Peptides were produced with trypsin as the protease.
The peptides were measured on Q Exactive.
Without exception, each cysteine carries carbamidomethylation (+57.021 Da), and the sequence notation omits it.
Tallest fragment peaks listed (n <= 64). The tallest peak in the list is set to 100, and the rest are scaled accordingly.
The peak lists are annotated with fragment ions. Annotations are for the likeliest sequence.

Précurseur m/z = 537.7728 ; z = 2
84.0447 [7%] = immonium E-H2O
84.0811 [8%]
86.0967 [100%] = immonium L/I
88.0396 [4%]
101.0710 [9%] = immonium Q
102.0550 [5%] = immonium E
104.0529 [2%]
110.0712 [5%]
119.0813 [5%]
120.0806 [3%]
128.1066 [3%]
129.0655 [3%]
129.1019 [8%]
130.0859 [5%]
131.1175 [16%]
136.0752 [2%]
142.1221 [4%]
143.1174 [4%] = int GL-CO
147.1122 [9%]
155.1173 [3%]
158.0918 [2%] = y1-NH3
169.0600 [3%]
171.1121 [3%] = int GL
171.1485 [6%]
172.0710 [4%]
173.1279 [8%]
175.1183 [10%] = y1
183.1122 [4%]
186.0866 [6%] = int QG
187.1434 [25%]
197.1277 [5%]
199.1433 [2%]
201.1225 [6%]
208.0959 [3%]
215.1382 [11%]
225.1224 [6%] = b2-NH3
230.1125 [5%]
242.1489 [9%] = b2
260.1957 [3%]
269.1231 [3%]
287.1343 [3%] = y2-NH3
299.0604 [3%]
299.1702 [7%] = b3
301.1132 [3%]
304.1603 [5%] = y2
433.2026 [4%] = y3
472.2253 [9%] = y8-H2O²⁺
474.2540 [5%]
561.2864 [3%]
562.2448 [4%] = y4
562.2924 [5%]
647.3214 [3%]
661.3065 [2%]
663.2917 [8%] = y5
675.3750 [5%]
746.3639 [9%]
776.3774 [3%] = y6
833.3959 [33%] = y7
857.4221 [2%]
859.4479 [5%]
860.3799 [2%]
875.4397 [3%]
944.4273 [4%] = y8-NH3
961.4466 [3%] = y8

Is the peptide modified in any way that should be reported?
No, there is none to report.

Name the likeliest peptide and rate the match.
IQGLTEEER, confident
Likely interfering peptide: ITIGQSPTEK, charge 2, m/z 537.30; its peaks: y1 147.1122, b2 215.1382, y4 474.2540, y5 561.2864, y7 746.3639, y8 859.4479